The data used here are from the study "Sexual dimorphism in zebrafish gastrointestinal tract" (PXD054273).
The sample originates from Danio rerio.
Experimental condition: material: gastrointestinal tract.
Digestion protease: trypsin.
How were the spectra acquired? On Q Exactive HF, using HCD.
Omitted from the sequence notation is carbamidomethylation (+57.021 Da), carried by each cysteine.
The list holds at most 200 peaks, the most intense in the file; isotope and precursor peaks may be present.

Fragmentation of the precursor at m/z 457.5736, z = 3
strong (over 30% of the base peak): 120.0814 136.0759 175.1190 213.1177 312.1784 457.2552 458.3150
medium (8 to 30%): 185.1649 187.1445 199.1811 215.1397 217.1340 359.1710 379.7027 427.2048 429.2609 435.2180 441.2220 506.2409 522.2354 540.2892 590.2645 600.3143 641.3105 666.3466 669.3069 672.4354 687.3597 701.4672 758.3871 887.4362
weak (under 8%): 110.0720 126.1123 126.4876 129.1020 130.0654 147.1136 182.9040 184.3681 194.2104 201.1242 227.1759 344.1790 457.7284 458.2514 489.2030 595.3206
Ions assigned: 175.1190 -> y1+ +R; 312.1784 -> y2+ +H; 441.2220 -> y3+ +E; 540.2892 -> y4+ +V; 687.3597 -> y5+ +F; 344.1790 -> y5++; 758.3871 -> y6+ +A; 379.7027 -> y6++; 887.4362 -> y7+ +E; 435.2180 -> y7-H2O++; 595.3206 -> b5-H2O+; 666.3466 -> b6-H2O+; 199.1811 -> LI-CO internal; 227.1759 -> LI internal; 110.0720 -> imm H; 120.0814 -> imm F
First choice: QELIEAFVEHR
Confidence: very strong
Calculated monoisotopic mass: 1369.6990 Da; Precursor mass error: -0.0 ppm; Bonds covered: 7 of 10; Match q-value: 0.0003; Neutral mass: 1369.699 Da
Apparently also in the isolation window: FPFNYIYDHR (3+, m/z 457.89): 427.2048 -> y3+; 506.2409 -> b4+; 590.2645 -> y4+; 669.3069 -> b5+